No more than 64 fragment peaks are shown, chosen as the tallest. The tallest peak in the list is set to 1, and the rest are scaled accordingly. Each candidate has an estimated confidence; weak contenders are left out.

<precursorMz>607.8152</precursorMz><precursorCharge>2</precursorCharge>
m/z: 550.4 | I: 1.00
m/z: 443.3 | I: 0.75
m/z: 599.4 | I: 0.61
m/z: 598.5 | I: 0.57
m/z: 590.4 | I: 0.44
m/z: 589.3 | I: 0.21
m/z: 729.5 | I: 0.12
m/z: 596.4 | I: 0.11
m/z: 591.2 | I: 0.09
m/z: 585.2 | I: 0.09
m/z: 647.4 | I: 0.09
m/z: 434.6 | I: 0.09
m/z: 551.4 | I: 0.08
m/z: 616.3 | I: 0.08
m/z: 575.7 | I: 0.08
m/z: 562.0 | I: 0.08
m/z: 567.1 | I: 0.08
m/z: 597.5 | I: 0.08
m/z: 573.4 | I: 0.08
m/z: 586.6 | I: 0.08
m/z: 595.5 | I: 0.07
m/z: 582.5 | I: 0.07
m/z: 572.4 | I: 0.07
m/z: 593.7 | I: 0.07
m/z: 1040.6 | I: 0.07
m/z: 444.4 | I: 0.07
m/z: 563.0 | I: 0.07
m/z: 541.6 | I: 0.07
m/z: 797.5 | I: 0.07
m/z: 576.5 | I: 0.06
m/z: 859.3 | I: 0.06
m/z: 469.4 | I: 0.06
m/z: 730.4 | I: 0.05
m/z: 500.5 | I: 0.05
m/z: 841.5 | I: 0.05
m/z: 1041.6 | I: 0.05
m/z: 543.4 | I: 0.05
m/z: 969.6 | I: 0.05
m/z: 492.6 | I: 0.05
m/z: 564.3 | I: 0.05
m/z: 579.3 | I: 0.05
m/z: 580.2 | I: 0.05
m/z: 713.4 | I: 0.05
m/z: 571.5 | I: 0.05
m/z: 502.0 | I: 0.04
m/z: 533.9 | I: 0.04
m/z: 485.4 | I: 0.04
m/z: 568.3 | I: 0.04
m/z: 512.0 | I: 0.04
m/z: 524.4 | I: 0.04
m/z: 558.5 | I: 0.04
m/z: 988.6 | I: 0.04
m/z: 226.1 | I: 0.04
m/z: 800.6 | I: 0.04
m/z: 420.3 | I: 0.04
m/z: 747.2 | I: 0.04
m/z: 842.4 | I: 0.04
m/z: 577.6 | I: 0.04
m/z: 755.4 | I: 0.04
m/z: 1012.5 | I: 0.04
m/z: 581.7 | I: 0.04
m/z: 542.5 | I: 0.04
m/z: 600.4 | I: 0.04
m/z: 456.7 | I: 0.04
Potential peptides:
- DVDRLNQQAR 99%
PTMs: none; Formula: C48H83N19O18; Intensity explained: 41%; Cleavages seen: 8 of 9; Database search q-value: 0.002; Observed mass: 1213.616 Da
Peak identities: 616.3 -> y5 | 729.5 -> y6 +L | 443.3 -> y7^2 +R | 550.4 -> y9^2 +VD | 713.4 -> b6 | 841.5 -> b7 +Q | 969.6 -> b8 +Q | 1040.6 -> b9 +A | 598.5 -> precursor-H2O^2 | 730.4 -> y6 iso1 | 1041.6 -> b9 iso1

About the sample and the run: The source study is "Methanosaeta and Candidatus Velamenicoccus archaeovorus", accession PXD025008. Conditions of this sample: run type: fraction series; organism: Methanosaeta and Candidatus Velamenicoccus archaeovorus (enrichment culture); material: cells; medium: methanogenic medium with limonene as carbon source; extract: 10 000 S pellet (10kS cells); fraction: gel slice 02. Digestion protease: trypsin. Precursors were fragmented using CID; instrument: LTQ Orbitrap Velos. Expect fragment mass errors of up to 0.5 m/z.